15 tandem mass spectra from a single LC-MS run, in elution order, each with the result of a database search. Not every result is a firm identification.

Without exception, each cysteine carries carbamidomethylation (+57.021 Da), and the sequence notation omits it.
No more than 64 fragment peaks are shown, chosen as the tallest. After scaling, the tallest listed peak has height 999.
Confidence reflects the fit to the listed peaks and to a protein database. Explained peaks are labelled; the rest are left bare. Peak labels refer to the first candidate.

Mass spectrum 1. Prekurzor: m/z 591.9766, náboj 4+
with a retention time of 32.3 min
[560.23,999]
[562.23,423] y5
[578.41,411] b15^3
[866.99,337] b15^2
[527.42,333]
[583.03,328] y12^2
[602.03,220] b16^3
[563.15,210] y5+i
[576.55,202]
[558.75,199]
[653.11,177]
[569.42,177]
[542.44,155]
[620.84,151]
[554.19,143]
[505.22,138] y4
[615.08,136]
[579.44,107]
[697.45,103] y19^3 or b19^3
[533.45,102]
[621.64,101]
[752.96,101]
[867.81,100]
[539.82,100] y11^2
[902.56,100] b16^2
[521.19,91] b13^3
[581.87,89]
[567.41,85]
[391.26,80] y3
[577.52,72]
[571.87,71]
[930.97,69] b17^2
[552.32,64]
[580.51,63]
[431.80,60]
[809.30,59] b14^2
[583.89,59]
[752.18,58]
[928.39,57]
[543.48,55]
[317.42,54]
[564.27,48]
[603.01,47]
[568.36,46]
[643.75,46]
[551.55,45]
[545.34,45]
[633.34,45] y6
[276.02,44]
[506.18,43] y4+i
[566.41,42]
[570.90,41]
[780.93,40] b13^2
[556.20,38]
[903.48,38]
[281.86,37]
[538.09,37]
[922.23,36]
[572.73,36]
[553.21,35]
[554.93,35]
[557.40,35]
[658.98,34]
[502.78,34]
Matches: {"DCKEEENKS(ph)SSEGGDAGNDTR": 0.50, "DCKEEENKSS(ph)SEGGDAGNDTR": 0.30, "DCKEEENKSSS(ph)EGGDAGNDTR": 0.15}
The fragments leave the site open.

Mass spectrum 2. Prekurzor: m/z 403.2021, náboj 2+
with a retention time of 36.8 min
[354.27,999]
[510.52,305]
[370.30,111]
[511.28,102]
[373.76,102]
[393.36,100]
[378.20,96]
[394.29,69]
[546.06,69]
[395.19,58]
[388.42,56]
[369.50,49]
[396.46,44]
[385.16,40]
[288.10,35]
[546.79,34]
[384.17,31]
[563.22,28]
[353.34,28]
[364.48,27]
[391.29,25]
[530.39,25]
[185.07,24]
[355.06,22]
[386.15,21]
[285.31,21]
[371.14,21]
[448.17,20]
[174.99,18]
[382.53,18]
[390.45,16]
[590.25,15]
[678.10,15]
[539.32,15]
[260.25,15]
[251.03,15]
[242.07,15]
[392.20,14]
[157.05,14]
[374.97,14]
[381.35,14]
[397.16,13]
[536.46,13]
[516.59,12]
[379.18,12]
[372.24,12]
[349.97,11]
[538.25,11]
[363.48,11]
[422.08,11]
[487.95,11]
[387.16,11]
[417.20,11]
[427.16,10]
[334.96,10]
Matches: unidentified

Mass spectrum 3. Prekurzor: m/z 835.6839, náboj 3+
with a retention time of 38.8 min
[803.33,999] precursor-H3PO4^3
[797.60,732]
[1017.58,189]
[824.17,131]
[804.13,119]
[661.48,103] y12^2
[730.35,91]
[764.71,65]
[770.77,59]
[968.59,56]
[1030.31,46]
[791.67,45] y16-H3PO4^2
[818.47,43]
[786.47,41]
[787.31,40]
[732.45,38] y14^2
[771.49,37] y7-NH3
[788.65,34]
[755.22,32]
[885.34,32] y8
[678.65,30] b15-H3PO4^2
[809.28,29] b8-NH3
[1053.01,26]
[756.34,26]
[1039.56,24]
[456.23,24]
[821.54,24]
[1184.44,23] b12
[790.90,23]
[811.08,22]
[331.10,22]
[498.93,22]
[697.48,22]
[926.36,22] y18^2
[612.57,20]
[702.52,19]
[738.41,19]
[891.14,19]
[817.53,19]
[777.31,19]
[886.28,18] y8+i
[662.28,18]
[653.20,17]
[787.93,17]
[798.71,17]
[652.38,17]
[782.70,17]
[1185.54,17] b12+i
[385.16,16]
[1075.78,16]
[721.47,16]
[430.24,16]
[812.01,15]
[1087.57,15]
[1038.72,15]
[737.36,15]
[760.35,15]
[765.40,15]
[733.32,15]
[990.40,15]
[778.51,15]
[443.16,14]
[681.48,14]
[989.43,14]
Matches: {"KEGDGS(ph)ATTDAAPATS(ph)PKAEEPSK": 0.80, "KEGDGS(ph)ATTDAAPAT(ph)SPKAEEPSK": 0.10, "KEGDGSAT(ph)TDAAPATS(ph)PKAEEPSK": 0.05}
The fragments leave the site open.

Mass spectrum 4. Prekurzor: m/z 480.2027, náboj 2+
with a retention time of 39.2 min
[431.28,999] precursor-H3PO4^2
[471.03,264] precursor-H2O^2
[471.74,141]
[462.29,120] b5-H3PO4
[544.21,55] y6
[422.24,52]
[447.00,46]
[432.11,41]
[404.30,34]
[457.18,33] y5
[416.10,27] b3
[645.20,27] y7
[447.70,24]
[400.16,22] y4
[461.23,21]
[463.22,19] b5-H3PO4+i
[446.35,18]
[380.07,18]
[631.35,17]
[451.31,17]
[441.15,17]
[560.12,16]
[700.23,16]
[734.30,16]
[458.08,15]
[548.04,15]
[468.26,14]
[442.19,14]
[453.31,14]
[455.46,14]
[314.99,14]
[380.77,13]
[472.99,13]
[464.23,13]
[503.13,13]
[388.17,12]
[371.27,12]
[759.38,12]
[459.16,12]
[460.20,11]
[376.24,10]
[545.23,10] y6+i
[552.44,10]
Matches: {"S(ph)FTSGPGAR": 0.40}

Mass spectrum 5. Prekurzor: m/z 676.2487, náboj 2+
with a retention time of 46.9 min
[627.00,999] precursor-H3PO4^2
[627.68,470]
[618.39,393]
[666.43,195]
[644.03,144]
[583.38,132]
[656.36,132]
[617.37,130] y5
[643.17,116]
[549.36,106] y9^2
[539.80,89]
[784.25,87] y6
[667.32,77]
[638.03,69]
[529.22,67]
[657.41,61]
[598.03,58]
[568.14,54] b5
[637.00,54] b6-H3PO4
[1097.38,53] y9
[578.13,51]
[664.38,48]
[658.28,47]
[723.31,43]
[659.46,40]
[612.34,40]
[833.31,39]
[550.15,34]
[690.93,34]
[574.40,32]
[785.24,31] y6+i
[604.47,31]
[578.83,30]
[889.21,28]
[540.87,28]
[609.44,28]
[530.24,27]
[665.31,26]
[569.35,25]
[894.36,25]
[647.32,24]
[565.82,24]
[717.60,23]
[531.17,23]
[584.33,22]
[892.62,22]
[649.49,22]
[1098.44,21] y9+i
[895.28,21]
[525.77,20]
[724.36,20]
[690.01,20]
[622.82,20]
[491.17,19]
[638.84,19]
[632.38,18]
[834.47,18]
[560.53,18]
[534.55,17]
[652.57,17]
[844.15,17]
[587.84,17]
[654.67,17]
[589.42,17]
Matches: {"SS(ph)PSES(ph)PLMEK": 0.75, "S(ph)SPSES(ph)PLMEK": 0.10}
The fragments leave the site open.

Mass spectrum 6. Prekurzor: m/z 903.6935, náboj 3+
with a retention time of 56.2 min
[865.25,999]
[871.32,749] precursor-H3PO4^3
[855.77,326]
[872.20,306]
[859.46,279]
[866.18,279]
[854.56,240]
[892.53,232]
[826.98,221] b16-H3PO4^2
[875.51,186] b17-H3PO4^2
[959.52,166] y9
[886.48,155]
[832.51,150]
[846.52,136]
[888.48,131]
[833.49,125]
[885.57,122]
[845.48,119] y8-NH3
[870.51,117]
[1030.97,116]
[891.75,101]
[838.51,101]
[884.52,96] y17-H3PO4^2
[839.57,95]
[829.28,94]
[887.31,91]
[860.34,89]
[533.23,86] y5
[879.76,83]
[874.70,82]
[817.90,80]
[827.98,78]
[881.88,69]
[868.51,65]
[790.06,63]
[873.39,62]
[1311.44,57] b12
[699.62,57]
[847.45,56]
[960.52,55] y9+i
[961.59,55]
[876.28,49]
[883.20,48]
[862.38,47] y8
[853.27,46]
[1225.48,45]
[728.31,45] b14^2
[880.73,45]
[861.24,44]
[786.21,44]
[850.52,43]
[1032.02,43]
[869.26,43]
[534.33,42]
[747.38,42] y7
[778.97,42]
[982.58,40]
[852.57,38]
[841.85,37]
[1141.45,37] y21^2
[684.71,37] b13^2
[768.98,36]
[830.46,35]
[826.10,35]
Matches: {"RDGVEDGDS(ph)QGDGSS(ph)QPDTISIASR": 0.60, "RDGVEDGDS(ph)QGDGS(ph)SQPDTISIASR": 0.20, "RDGVEDGDSQGDGS(ph)S(ph)QPDTISIASR": 0.05}
The fragments leave the site open.

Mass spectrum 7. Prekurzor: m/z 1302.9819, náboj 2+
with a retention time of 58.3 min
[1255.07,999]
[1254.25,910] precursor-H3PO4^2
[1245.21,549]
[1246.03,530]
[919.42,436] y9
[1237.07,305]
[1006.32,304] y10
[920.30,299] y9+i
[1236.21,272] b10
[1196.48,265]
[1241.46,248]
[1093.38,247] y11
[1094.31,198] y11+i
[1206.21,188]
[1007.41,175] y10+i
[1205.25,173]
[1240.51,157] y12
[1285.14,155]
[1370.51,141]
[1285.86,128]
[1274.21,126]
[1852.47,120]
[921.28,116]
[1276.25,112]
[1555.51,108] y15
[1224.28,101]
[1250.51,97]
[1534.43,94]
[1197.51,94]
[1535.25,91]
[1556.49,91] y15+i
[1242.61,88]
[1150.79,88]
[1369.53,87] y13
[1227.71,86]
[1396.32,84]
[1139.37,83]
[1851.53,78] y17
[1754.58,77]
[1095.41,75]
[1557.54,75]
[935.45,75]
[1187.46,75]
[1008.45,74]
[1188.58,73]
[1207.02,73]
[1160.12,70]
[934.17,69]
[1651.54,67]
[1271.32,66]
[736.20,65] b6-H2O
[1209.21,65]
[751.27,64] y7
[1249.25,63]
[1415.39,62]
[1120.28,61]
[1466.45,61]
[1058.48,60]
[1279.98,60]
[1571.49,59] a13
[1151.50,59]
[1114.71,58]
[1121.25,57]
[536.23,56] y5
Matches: {"ETCS(ph)PVS(ph)EGEEFSSPATNTCGAK": 0.80, "ET(ph)CS(ph)PVSEGEEFSSPATNTCGAK": 0.10, "ET(ph)CSPVS(ph)EGEEFSSPATNTCGAK": 0.05}
The fragments leave the site open.

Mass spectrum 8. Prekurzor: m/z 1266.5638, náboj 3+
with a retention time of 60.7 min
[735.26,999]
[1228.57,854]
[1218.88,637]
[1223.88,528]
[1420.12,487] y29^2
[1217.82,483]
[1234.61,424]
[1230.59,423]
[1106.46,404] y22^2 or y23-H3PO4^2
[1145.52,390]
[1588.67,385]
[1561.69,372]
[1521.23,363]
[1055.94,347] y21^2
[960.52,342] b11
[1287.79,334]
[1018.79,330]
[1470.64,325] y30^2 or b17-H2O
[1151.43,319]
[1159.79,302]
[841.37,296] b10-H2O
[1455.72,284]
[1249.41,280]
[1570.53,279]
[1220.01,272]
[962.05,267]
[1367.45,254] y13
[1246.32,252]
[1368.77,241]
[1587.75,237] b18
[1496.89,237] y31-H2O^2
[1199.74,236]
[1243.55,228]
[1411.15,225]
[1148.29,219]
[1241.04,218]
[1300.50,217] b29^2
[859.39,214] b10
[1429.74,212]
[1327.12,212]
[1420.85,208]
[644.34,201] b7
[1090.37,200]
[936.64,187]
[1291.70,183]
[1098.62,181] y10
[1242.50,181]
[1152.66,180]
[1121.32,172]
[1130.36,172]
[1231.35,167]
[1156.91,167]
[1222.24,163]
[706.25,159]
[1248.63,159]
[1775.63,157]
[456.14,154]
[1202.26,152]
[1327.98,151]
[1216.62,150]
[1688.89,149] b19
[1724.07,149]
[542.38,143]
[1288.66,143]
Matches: {"SATPATDGSATPATDGSVTPATDGSITPATDGS(ph)VTPATDR": 0.30, "SATPATDGSATPATDGSVTPATDGSITPATDGSVT(ph)PATDR": 0.30, "SATPATDGSATPATDGSVTPATDGSIT(ph)PATDGSVTPATDR": 0.15}
The fragments leave the site open.

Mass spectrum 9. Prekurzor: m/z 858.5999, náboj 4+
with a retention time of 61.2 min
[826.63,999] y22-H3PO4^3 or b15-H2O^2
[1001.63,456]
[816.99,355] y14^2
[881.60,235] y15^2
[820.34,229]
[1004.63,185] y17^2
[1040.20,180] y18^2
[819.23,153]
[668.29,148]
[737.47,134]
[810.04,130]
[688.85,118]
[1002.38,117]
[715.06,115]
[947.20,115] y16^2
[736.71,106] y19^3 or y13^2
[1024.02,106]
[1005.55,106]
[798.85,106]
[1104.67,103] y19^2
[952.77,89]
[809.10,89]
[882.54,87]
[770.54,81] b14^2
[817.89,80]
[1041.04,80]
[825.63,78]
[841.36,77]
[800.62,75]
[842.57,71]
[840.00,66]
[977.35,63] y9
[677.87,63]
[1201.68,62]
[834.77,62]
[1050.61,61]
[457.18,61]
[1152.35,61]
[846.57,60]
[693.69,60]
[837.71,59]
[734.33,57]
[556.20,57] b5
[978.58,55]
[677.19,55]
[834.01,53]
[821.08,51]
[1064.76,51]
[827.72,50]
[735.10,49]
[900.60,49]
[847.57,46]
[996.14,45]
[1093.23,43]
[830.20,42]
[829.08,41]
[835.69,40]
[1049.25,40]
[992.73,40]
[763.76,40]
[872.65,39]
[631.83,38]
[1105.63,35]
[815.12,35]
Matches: {"VPTEEEDGS(ph)SLEADMECPNQRPTESSDVDK": 0.45, "VPTEEEDGSS(ph)LEADMECPNQRPTESSDVDK": 0.35, "VPT(ph)EEEDGSSLEADMECPNQRPTESSDVDK": 0.10}
The fragments leave the site open.

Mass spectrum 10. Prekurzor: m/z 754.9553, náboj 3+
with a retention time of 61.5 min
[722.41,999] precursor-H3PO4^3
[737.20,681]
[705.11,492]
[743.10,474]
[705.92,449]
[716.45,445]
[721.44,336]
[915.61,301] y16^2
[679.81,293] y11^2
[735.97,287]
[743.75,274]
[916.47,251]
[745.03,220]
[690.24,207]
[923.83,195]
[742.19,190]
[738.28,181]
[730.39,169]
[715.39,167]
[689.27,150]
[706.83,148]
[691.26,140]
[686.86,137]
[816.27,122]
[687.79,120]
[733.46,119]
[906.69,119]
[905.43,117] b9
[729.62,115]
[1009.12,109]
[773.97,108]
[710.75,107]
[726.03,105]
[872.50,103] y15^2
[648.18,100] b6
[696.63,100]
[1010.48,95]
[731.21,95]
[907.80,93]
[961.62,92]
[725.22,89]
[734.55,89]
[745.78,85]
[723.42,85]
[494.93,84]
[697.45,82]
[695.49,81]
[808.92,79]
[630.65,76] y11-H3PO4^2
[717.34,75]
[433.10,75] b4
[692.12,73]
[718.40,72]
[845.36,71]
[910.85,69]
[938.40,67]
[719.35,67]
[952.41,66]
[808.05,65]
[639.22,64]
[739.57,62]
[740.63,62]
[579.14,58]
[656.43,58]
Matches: {"GDM(ox)ISQSGLS(ph)NSTESLDS(ph)MK": 0.30, "GDM(ox)ISQSGLS(ph)NSTES(ph)LDSMK": 0.20, "GDM(ox)ISQSGLSNS(ph)TESLDS(ph)MK": 0.15, "GDM(ox)ISQSGLSNS(ph)TES(ph)LDSMK": 0.10}
The fragments leave the site open.

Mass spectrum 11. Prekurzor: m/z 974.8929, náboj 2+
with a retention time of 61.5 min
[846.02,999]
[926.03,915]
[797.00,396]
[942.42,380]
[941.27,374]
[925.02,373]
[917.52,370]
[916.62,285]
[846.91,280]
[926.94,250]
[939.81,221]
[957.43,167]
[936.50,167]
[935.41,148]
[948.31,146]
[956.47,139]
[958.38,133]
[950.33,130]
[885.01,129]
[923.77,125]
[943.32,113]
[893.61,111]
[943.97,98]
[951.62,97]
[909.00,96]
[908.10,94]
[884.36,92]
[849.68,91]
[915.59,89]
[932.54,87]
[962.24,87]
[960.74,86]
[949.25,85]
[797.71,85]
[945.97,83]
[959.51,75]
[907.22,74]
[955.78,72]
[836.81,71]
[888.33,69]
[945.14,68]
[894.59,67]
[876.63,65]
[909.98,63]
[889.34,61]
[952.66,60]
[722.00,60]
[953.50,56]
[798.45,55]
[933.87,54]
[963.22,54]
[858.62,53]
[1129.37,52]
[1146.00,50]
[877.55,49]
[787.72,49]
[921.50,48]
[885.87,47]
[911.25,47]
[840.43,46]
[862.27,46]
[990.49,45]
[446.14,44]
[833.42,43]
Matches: unassigned

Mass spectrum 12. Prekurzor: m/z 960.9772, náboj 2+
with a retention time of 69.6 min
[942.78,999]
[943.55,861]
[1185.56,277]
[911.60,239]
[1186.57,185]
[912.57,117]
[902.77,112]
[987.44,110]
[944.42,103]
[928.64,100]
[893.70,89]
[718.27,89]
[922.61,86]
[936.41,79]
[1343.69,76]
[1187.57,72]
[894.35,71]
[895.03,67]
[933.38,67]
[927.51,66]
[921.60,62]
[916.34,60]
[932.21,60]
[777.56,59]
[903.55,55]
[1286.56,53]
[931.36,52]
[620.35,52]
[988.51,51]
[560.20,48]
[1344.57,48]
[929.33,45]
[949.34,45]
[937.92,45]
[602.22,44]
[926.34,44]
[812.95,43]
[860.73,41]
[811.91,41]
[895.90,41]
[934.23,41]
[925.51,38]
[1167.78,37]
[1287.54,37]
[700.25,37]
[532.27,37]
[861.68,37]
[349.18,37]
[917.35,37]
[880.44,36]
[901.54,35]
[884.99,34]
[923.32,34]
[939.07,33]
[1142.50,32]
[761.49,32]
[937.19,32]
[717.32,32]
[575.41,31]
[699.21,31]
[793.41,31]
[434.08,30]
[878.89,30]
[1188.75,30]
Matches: no reliable match

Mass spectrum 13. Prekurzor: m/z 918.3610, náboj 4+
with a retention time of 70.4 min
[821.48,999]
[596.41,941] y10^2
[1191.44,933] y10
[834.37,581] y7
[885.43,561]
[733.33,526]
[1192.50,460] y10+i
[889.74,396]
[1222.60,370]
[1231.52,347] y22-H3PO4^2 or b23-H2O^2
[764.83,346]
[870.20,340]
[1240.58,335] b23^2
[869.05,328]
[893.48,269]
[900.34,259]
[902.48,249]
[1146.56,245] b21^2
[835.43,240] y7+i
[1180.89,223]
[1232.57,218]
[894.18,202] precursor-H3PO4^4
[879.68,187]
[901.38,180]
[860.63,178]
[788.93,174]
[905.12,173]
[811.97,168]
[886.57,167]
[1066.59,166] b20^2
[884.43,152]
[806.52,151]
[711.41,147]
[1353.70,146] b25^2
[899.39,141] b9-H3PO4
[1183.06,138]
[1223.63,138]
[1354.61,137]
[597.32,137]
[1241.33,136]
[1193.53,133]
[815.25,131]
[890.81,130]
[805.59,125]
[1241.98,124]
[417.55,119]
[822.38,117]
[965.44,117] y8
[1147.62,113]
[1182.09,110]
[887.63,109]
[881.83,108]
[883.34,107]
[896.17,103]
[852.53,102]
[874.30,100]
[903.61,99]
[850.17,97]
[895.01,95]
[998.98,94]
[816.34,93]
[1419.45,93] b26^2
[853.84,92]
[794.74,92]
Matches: {"GPSS(ph)QEDESGGLEDS(ph)PDRGACSTPEMPQFESVK": 0.30, "GPS(ph)SQEDESGGLEDS(ph)PDRGACSTPEMPQFESVK": 0.25, "GPSSQEDES(ph)GGLEDS(ph)PDRGACSTPEMPQFESVK": 0.10}
The fragments leave the site open.

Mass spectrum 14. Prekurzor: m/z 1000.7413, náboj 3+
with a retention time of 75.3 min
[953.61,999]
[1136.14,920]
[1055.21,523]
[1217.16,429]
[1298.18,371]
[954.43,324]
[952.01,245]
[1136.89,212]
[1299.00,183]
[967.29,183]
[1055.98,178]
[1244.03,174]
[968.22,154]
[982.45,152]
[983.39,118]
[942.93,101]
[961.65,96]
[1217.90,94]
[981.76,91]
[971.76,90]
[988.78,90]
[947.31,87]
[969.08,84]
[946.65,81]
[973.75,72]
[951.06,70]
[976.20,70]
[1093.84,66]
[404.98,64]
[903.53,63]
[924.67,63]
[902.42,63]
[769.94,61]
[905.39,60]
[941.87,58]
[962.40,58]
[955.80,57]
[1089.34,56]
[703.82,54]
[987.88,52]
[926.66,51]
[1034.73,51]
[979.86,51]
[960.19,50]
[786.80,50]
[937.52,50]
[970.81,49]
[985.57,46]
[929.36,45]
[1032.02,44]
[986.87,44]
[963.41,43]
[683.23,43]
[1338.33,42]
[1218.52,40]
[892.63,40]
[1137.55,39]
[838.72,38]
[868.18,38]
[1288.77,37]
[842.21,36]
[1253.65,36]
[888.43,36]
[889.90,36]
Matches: not identified

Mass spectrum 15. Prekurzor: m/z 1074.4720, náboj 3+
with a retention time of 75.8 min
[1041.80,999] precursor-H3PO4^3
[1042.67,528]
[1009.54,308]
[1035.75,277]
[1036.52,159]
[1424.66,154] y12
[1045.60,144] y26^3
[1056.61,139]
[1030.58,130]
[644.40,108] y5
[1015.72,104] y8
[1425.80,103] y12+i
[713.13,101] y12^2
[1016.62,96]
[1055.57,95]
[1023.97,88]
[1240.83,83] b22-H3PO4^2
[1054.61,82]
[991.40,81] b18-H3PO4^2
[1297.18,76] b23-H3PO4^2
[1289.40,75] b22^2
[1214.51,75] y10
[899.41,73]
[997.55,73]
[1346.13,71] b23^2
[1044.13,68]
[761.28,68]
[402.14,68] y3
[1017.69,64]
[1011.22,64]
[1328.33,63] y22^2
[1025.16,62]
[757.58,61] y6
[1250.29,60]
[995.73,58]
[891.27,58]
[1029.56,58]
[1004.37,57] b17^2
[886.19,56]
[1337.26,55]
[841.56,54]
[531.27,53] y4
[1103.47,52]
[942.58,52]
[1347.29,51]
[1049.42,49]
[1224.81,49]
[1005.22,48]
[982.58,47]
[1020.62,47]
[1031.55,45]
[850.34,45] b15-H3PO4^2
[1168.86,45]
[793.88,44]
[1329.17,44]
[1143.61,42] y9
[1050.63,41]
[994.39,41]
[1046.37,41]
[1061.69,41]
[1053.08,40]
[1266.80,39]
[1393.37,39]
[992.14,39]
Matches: {"SVVNS(ph)PHHSTQS(ph)DTCPLAQEEILEINR": 0.20, "SVVNS(ph)PHHS(ph)TQSDTCPLAQEEILEINR": 0.20, "S(ph)VVNS(ph)PHHSTQSDTCPLAQEEILEINR": 0.10, "SVVNS(ph)PHHST(ph)QSDTCPLAQEEILEINR": 0.10}
The fragments leave the site open.

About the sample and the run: Organism(s): Mus musculus. Hippocampus lysed in 2% SDS with protease/phosphatase inhibitors, FASP digestion with LysC/trypsin, C18 desalting, TiO2 phosphopeptide enrichment; 300 ng injected, randomized; NanoAcquity UPLC with Orbitrap Elite LC-MS/MS. For digestion, trypsin was used. MS/MS on LTQ Orbitrap Elite, fragmentation by CID. Fragments were measured at unit resolution, so match them within 0.5 m/z.